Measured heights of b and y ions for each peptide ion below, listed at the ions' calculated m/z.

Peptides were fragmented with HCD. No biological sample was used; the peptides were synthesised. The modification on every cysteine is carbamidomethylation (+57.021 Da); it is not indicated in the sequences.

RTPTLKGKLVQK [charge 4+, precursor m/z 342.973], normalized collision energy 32
147.113  831 [y1]
187.624  9 [y3++]
258.156  999 [b2]
275.171  167 [y2]
336.724  54 [y6++]
355.209  20 [b3]
371.245  11 [y10+++]
374.240  224 [y3]
377.732  33 [b7++]
408.259  13 [b11+++]
441.780  87 [b8++]
456.257  378 [b4]
487.324  117 [y4]
507.837  19 [y9++]
569.341  120 [b5]
615.419  28 [y5]
672.440  215 [y6]
697.436  289 [b6]
754.457  39 [b7]
800.535  57 [y7]

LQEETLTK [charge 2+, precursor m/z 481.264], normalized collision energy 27
147.113  41 [y1]
242.150  333 [b2]
248.160  89 [y2]
296.171  2 [y5++]
361.245  41 [y3]
371.193  29 [b3]
424.722  101 [y7++]
462.292  72 [y4]
500.235  5 [b4]
591.335  119 [y5]
601.283  7 [b5]
714.367  3 [b6]
720.377  999 [y6]
815.415  4 [b7]
848.436  214 [y7]

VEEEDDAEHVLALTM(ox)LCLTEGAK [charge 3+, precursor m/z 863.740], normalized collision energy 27
147.113  422 [y1]
229.118  999 [b2]
275.171  412 [y3]
633.778  434 [b11++]
778.376  515 [y7]
891.460  470 [y8]
1038.496  607 [y9]
1052.008  469 [y19++]
1139.543  490 [y10]
1181.051  907 [y21++]
1245.572  464 [y22++]
1337.586  459 [b12]

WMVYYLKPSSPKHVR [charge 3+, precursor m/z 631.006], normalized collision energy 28
175.119  112 [y1]
274.187  30 [y2]
318.127  403 [b2]
318.701  47 [y5++]
411.246  43 [y3]
417.195  141 [b3]
454.259  163 [y8++]
518.307  158 [y9++]
574.849  105 [y10++]
580.259  30 [b4]
636.394  52 [y5]
656.380  311 [y11++]
737.912  731 [y12++]
787.446  999 [y13++]
852.966  360 [y14++]
856.406  30 [b6]
858.950  42 [b14++]
907.511  671 [y8]
1035.606  36 [y9]

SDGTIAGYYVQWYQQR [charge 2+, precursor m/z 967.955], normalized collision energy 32
175.119  140 [y1]
203.066  108 [b2]
260.088  38 [b3]
303.178  109 [y2]
361.135  199 [b4]
431.236  136 [y3]
474.219  30 [b5]
594.299  265 [y4]
780.379  292 [y5]
908.437  402 [y6]
1007.506  346 [y7]
1170.569  632 [y8]
1333.632  282 [y9]
1390.654  999 [y10]
1461.691  960 [y11]
1574.775  109 [y12]

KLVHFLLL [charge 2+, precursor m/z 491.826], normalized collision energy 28
132.102  524 [y1]
242.186  25 [b2]
245.186  603 [y2]
313.195  161 [b5++]
341.255  67 [b3]
358.270  33 [y3]
369.737  717 [b6++]
426.279  999 [b7++]
478.314  187 [b4]
505.338  35 [y4]
625.382  214 [b5]
642.397  93 [y5]
738.466  627 [b6]
741.466  42 [y6]
851.550  295 [b7]
854.550  40 [y7]

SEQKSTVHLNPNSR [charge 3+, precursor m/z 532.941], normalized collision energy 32
175.119  176 [y1]
217.082  403 [b2]
237.127  54 [y4++]
345.140  132 [b3]
419.220  378 [y7++]
449.225  629 [b8++]
468.754  89 [y8++]
473.247  825 [y4]
505.767  140 [b9++]
519.278  97 [y9++]
560.267  70 [b5]
562.788  999 [b10++]
562.794  999 [y10++]
587.290  899 [y5]
626.841  642 [y11++]
661.315  69 [b6]
668.336  98 [b12++]
690.871  367 [y12++]
700.374  636 [y6]
760.384  172 [b7]
837.433  201 [y7]
897.442  102 [b8]

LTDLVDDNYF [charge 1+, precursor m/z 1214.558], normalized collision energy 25
215.139  58 [b2]
329.150  81 [y2]
330.166  551 [b3]
443.250  629 [b4]
542.318  540 [b5]
657.345  316 [b6]
772.372  352 [b7]
885.399  79 [y7]
886.415  392 [b8]
1049.479  999 [b9]